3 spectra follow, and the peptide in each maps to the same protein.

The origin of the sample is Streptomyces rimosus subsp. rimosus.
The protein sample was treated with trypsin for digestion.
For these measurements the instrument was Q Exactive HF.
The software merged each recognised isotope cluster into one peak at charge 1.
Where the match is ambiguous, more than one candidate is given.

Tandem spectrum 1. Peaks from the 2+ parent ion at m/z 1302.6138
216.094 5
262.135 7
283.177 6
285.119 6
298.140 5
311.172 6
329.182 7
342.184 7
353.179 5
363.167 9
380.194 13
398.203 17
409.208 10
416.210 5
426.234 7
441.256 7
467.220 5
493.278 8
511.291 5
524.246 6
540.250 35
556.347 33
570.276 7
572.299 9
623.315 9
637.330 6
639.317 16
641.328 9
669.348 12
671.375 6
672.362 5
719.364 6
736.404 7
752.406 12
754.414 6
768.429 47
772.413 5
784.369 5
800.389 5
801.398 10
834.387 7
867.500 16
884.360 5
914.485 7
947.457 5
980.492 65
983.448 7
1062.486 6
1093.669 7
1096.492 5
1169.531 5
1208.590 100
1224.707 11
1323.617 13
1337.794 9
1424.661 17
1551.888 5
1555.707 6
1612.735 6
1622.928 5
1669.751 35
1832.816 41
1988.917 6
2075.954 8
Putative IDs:
1) GGTISISGVYGGMTDPMPMLVMFDK (99%)
Explained peaks: 216.094 [b3], 262.135 [y2], 311.172 [b4-H2O], 329.182 [b4], 342.184 [internal-PML], 398.203 [b5-H2O], 409.208 [y3], 416.210 [b5], 441.256 [internal-PMLV], 511.291 [b6-H2O], 540.250 [y4], 570.276 [internal-PMPML], 639.317 [y5], 669.348 [internal-PMPMLV], 719.364 [internal-PMLVMF], 752.406 [y6], 754.414 [b9-H2O], 772.413 [b9], 980.492 [y8], 1208.590 [y10], 1323.617 [y11], 1424.661 [y12], 1555.707 [y13], 1612.735 [y14], 1669.751 [y15], 1832.816 [y16], 1988.917 [y18], 2075.954 [y19]

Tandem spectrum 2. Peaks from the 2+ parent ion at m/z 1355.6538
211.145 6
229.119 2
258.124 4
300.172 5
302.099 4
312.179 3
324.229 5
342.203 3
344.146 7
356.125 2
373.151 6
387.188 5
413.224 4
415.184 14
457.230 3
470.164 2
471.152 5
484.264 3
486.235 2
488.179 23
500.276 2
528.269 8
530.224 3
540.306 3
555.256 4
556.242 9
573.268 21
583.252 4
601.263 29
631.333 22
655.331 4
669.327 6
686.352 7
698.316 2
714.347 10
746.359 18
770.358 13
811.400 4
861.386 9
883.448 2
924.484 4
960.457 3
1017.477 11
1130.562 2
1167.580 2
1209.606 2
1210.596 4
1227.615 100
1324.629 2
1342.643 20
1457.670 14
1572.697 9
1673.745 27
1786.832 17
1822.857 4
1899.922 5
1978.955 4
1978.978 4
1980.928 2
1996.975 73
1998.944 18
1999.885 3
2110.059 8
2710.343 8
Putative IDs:
1) WADDIIPLLTDDDPLGVDDFATHR (99%)
Explained peaks: 211.145 [internal-IP], 229.119 [internal-DI], 258.124 [b2], 302.099 [internal-ADD], 312.179 [y2], 324.229 [internal-IIP], 342.203 [internal-DII], 344.146 [internal-DDI], 373.151 [b3], 413.224 [y3], 415.184 [internal-ADDI], 457.230 [internal-DDII], 470.164 [b4-H2O], 484.264 [y4], 488.179 [b4], 540.306 [internal-PLLTD], 573.268 [a5], 583.252 [b5-H2O], 601.263 [b5], 631.333 [y5], 655.331 [internal-PLLTDD], 686.352 [a6], 714.347 [b6], 746.359 [y6], 811.400 [b7], 861.386 [y7], 924.484 [b8], 960.457 [y8], 1017.477 [y9], 1130.562 [y10], 1209.606 [y11-H2O], 1210.596 [y11-NH3], 1227.615 [y11], 1324.629 [y12-H2O], 1342.643 [y12], 1457.670 [y13], 1572.697 [y14], 1673.745 [y15], 1786.832 [y16], 1899.922 [y17], 1978.955 [y18-H2O], 1996.975 [y18], 2110.059 [y19]

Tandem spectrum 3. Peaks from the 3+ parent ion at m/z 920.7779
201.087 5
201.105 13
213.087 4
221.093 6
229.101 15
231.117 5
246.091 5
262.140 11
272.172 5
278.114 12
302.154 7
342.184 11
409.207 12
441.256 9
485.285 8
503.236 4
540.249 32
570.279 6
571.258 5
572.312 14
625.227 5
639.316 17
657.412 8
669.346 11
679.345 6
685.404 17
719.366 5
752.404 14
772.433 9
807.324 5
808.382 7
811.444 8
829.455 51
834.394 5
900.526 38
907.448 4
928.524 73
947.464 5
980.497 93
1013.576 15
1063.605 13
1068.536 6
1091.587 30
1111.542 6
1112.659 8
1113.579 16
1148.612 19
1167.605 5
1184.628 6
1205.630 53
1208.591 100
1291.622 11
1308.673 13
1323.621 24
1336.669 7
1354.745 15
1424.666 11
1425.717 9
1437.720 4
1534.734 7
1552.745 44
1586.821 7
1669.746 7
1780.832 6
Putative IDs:
1) RGGTISISGVYGGMTDPMPMLVMFDK (99%)
Explained peaks: 201.105 [internal-PM-CO], 213.087 [internal-DP], 221.093 [internal-YG], 229.101 [internal-PM], 231.117 [internal-VM], 246.091 [internal-GGM], 262.140 [y2], 278.114 [internal-YGG], 342.184 [internal-PML], 409.207 [y3], 441.256 [internal-PMLV], 485.285 [b5], 540.249 [y4], 570.279 [internal-PMPML], 572.312 [b6], 639.316 [y5], 669.346 [internal-PMPMLV], 685.404 [b7], 719.366 [b15++], 752.404 [y6], 772.433 [b8], 811.444 [b9-H2O], 829.455 [b9], 900.526 [a10], 928.524 [b10], 980.497 [y8], 1091.587 [b11], 1111.542 [y9], 1148.612 [b12], 1205.630 [b13], 1208.591 [y10], 1308.673 [a14], 1323.621 [y11], 1336.669 [b14], 1424.666 [y12], 1437.720 [b15], 1534.734 [b16-H2O], 1552.745 [b16], 1669.746 [y15], 1780.832 [b18]

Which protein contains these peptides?
Formaldehyde dismutase (fdm1, A0ABY3YVS7).

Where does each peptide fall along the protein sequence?
RGGTISISGVYGGMTDPMPMLVMFDK (307-332), GGTISISGVYGGMTDPMPMLVMFDK (308-332), WADDIIPLLTDDDPLGVDDFATHR (346-369).

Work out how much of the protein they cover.
Residue count: 50 covered of 396 total (13%).